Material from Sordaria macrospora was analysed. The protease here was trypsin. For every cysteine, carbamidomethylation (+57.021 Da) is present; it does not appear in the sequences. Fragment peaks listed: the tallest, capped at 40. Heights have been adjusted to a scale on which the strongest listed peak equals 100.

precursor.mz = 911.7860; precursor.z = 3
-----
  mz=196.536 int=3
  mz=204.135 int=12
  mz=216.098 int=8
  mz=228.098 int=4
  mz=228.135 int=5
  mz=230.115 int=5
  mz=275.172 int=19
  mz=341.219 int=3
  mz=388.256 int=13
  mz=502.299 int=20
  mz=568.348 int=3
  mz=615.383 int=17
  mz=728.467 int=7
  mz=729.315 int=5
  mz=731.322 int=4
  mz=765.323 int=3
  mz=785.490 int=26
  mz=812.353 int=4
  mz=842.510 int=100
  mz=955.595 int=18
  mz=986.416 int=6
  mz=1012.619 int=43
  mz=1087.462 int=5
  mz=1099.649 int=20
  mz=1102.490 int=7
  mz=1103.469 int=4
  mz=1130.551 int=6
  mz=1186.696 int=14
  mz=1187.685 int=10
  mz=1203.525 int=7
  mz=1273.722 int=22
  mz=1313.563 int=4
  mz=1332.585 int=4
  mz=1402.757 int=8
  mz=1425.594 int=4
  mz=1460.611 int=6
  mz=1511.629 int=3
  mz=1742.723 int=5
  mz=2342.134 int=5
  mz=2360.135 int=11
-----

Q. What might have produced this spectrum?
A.
1. GTSQTSSSHTQTQESSSGLGGLLNIAGK: secure

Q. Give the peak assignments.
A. 204.14 y2, 216.10 internal SQ, 228.10 b3-H2O, 228.14 internal LN, 230.12 internal QT, 275.17 y3, 341.22 internal LLN, 388.26 y4, 502.30 y5, 615.38 y6, 728.47 y7, 765.32 b15-H2O++, 785.49 y8, 842.51 y9, 955.60 y10, 1012.62 y11, 1099.65 y12, 1203.53 b12, 1273.72 y14, 1313.56 b13-H2O, 1402.76 y15

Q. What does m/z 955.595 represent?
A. The m/z 955.595 peak is y10, meaning the last 10 residues (LGGLLNIAGK), charge 1+.

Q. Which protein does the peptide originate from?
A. DUF7721 domain-containing protein (SMACR_00186, A0A8S9A4J2), residues 219 to 246.

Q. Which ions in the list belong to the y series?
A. y2, y3, y4, y5, y6, y7, y8, y9, y10, y11, y12, y14 and y15.